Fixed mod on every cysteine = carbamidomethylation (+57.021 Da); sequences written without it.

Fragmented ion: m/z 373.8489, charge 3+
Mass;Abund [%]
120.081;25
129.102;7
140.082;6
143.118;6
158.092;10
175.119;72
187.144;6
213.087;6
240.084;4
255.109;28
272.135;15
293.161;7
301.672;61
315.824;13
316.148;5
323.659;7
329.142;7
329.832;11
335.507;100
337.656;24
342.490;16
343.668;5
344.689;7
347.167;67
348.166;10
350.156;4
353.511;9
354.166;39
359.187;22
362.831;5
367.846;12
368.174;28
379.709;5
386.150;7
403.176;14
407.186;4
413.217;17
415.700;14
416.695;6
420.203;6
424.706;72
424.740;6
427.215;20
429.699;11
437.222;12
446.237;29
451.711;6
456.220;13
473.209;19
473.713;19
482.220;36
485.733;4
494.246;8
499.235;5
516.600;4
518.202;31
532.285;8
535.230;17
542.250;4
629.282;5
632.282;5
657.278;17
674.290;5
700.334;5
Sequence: DRMDRVGDR (high, 98%)
Modifications: none
Formula: C42H74N18O16S
Matched intensity: 64%
Backbone bonds with an ion: 8 of 8
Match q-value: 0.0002
Source protein: Protein PRRC2C-like (LOC113493000, A0A7E5VE28)
Protein's organism: Trichoplusia ni
Measured neutral mass: 1118.525 Da
Ion assignments: 158.092 y1-NH3, 175.119 y1, 255.109 b2-NH3, 272.135 b2, 293.161 y5-NH3++, 301.672 y5++, 329.142 b5-NH3++, 335.507 y8+++, 337.656 b5++, 347.167 y3, 359.187 y6++, 367.846 precursor-H2O+++, 368.174 precursor-NH3+++, 386.150 b3-NH3, 403.176 b3, 407.186 b7-NH3++, 415.700 b7++, 424.706 y7++, 446.237 y4, 473.209 b8++, 473.713 b8++ M+1, 494.246 y8-NH3++, 518.202 b4, 657.278 b5-NH3, 700.334 y6-NH3

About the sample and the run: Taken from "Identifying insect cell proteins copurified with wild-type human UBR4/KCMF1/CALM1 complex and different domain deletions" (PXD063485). Derived from Trichoplusia ni. Conditions of this sample: strain: High Five cells; material: purified recombinant human UBR4/KCMF1/CALM1 complex with copurified insect proteins; extract: HisTrap affinity and size-exclusion purification. Peptides were produced with Asp-N as the protease. Mass spectrometer: Orbitrap Exploris 480. Fragmentation method: HCD.